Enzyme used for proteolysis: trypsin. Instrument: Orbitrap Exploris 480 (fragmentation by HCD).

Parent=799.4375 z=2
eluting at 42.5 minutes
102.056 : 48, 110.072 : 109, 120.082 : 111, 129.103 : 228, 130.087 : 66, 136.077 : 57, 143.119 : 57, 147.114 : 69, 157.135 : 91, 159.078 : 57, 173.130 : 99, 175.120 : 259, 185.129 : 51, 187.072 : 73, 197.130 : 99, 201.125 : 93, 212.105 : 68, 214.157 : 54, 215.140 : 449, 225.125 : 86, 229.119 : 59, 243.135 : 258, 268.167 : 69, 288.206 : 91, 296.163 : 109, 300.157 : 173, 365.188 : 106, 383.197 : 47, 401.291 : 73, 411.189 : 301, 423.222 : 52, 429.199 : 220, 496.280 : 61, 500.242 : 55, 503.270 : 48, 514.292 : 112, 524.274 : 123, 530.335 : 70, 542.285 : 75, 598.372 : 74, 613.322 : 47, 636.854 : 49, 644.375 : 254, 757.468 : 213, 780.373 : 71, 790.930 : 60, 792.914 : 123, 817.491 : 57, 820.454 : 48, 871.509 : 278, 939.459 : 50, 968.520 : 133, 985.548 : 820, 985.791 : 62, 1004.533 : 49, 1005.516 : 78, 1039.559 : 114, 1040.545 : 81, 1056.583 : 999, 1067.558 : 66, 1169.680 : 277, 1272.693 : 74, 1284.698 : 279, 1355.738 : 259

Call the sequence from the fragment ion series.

For precursor m/z 799.4375 and charge 2+: neutral mass 1596.860 Da.

y series (read from the C-terminus; start 19.018, water plus a proton):
y1 175.120: +156.102 = R
y2 288.206: +113.086 = L/I
y3 401.291: +113.085 = L/I
y4 530.335: +129.044 = E
y5 644.375: +114.040 = N
y6 757.468: +113.093 = L/I
y7 871.509: +114.041 = N
y8 985.548: +114.039 = N
y9 1056.583: +71.035 = A
y10 1169.680: +113.097 = L/I
y11 1284.698: +115.018 = D
y12 1355.738: +71.040 = A
Gap from the last y ion to MH+: 242.13 = perhaps E + L/I, or K + N (order unknown)

b series, reading in from the N-terminus, initial value a proton (1.007):
b2 243.135: +242.128 = perhaps E + L/I, or K + N (order unknown)
b 429.199: +186.064 = perhaps W, or A + D, or E + G (order unknown)
b 542.285: +113.086 = L/I
b 613.322: +71.037 = A

Sequence with mass gaps: (242.128 Da)ADLANNLNELLR. I and L are not distinguished.

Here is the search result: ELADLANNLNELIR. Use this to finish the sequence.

242.128: EL, 242.127 by calculation
Whole peptide: calculated 1596.847 Da, measured 1596.860.

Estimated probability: 99%
Annotated peaks:
1056.583  y9
985.548  y8
215.140  a2
411.189  b4-H2O
1284.698  y11
871.509  y7
1169.680  y10
1355.738  y12
175.120  y1
243.135  b2
644.375  y5
429.199  b4
757.468  y6
300.157  internal-LAD
968.520  y8-NH3
524.274  b5-H2O
1039.559  y9-NH3
514.292  a5
296.163  b3-H2O
201.125  internal-DL-CO
157.135  internal-LA-CO
288.206  y2
225.125  b2-H2O
542.285  b5
401.291  y3
187.072  internal-AD
530.335  y4
790.930  prec-NH3++
229.119  internal-DL
159.078  internal-AD-CO
185.129  internal-LA
102.056  a1
613.322  b6